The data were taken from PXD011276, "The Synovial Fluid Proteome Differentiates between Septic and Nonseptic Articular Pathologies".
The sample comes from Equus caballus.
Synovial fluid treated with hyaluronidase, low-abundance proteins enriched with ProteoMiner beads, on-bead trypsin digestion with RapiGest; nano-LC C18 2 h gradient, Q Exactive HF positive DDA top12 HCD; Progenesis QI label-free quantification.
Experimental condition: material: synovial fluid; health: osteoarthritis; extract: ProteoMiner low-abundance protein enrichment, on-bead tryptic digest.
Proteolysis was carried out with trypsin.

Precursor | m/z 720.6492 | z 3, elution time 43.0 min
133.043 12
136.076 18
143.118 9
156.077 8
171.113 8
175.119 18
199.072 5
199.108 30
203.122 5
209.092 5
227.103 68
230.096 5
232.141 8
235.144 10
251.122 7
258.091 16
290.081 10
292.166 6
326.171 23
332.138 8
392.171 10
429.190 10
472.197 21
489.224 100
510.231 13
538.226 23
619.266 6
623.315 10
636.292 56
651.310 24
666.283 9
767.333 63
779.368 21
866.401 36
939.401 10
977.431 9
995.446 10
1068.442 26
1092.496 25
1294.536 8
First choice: LGDDHLQC(+57.02)EPEVMFPC(+57.02)GR
Certainty: almost certain, 99%
Elemental formula: C90H138N26O30S3
Theoretical neutral mass: 2158.9234 Da
Precursor error: +1.1 ppm
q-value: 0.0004
Taxon: Equus caballus
Precursor neutral mass: 2158.926 Da
Ions assigned: 133.043 [imm. C(cam)], 143.118 [a2], 171.113 [b2], 175.119 [y1], 199.108 [EP-CO internal], 209.092 [EP-H2O internal], 227.103 [EP internal], 230.096 [PC(+57.02)-CO internal], 232.141 [y2], 258.091 [PC(+57.02) internal], 290.081 [C(+57.02)E internal], 326.171 [PEV internal], 392.171 [y3], 472.197 [y4-NH3], 489.224 [y4], 510.231 [a5], 538.226 [b5], 619.266 [y5-NH3], 623.315 [a6], 636.292 [y5], 651.310 [b6], 767.333 [y6], 779.368 [b7], 866.401 [y7], 939.401 [b8], 977.431 [y8-H2O], 995.446 [y8], 1068.442 [b9], 1092.496 [y9], 1294.536 [b11]